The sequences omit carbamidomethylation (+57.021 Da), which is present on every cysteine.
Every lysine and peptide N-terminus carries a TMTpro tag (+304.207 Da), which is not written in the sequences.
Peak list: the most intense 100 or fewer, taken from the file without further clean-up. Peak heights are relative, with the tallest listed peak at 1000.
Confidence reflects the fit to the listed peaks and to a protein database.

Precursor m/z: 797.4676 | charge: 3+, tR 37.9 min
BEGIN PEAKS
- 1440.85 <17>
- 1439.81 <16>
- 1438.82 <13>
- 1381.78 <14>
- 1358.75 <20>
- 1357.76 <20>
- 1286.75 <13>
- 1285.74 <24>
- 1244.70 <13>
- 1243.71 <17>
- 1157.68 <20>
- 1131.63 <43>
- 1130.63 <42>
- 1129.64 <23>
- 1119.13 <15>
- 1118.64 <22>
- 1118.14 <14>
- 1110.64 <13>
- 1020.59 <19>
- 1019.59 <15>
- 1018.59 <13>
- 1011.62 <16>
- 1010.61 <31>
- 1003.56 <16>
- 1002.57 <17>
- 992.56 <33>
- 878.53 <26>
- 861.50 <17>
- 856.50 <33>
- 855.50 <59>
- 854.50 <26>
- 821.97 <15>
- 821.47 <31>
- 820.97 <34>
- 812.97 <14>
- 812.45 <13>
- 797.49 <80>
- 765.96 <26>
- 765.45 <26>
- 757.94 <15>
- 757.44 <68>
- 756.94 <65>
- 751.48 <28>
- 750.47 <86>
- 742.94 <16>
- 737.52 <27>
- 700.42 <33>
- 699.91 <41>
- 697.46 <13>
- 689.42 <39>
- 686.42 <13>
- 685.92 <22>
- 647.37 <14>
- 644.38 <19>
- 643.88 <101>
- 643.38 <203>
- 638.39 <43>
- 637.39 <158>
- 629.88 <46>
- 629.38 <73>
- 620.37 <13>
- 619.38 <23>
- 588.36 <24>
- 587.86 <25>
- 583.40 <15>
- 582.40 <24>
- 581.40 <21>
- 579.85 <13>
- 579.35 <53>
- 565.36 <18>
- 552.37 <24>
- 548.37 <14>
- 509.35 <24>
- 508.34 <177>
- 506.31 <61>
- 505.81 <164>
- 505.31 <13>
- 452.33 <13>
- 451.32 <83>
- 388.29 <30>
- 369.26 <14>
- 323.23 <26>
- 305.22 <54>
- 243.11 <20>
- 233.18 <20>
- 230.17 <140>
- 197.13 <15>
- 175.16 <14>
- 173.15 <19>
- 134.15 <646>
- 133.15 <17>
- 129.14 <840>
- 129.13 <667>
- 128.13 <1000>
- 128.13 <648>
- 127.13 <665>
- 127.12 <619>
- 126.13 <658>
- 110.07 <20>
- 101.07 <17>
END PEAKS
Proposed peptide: KGTDFQLNQLEGK
Confidence: 99%
Mods: only the fixed ones | Intensity explained: 85% | Bonds covered: 10 of 12 | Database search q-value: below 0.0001 | Precursor neutral mass: 2389.381 Da
Labelled peaks: {"451.32": "y1 +K", "508.34": "y2 +G", "637.39": "y3 +E", "750.47": "y4 +L", "878.53": "y5 +Q", "737.52": "b1 +K", "369.26": "b1^2", "1010.61": "b4 +GTD", "505.81": "b4^2", "1157.68": "b5 +F", "579.35": "b5^2", "1285.74": "b6 +Q", "643.38": "b6^2", "699.91": "b7^2 +L", "756.94": "b8^2 +N", "820.97": "b9^2 +Q", "619.38": "y3-18", "861.50": "y5-17", "812.45": "b9-17^2", "243.11": "int NQ", "101.07": "Q immonium", "305.22": "whole tag", "126.13": "reporter", "127.12": "reporter", "127.13": "reporter", "128.13": "reporter", "128.13": "reporter", "129.13": "reporter", "129.14": "reporter", "133.15": "reporter", "134.15": "reporter", "452.33": "y1 M+1", "506.31": "b4^2 M+1", "509.35": "y2 M+1", "579.85": "b5^2 M+1", "638.39": "y3 M+1", "643.88": "b6^2 M+1", "644.38": "b6^2 M+2", "700.42": "b7^2 M+1", "751.48": "y4 M+1", "757.44": "b8^2 M+1", "757.94": "b8^2 M+2", "821.47": "b9^2 M+1", "821.97": "b9^2 M+2", "1011.62": "b4 M+1", "1286.75": "b6 M+1"}

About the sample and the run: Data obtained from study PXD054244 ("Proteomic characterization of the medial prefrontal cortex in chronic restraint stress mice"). Source organism: Mus musculus. Sample details: material: medial prefrontal cortex. The digesting enzyme was trypsin. The mass spectrometer was Orbitrap Fusion Lumos.